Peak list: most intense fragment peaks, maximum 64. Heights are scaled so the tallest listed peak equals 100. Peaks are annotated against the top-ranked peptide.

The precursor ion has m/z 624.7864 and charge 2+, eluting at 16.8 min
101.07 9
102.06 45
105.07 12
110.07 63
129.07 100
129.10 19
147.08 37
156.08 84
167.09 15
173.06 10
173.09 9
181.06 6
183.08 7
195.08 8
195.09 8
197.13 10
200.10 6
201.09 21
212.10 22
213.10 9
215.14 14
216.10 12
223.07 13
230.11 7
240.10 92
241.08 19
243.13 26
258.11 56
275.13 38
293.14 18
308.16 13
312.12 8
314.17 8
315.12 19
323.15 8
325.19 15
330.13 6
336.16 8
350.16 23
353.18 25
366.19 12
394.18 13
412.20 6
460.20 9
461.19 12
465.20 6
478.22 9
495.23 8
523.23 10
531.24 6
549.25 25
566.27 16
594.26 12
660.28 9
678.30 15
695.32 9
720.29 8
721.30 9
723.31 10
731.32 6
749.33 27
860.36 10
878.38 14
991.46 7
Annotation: 156.08 y1, 293.14 y2, 350.16 y3, 478.22 y4, 549.25 y5, 678.30 y6, 749.33 y7, 878.38 y8, 991.46 y9, 258.11 b2, 275.13 y2-H2O, 460.20 y4-H2O, 461.19 y4-NH3, 660.28 y6-H2O, 731.32 y7-H2O, 860.36 y8-H2O, 240.10 b2-H2O, 241.08 b2-NH3, 353.18 b3-H2O, 102.06 a1, 230.11 a2, 167.09 internal GH-CO, 173.09 internal EA-CO, 183.08 internal EA-H2O, 195.09 internal GH, 200.10 internal AQ, 201.09 internal EA, 215.14 internal LE-CO, 243.13 internal LE, 312.12 internal EAE-H2O, 314.17 internal LEA, 323.15 internal QGH, 330.13 internal EAE, 394.18 internal AQGH, 101.07 imm. Q, 110.07 imm. H
Possible sequences:
#1 EQLEAEAQGHH	0.99
Modified residues: none | Formula: C51H77N17O20 | Calculated monoisotopic mass: 1247.5531 Da | Mass error: +4.1 ppm | Cleavages seen: 9 of 10 | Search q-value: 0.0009 | Source protein: ATP synthase subunit d, mitochondrial (ATPsynD, Q24251) | Residues: 168-178 | Residues whose order the peaks leave open: E1-Q2

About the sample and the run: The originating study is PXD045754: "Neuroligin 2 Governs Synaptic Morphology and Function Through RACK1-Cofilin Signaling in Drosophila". The sample originates from Drosophila melanogaster. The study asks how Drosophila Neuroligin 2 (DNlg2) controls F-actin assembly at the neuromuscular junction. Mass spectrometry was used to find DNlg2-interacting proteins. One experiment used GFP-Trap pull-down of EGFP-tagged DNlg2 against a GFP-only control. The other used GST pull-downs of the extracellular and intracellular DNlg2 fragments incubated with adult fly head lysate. Experimental condition: extract: affinity pull-down. Peptides were produced with trypsin as the protease. Instrument: Q Exactive (fragmentation by HCD).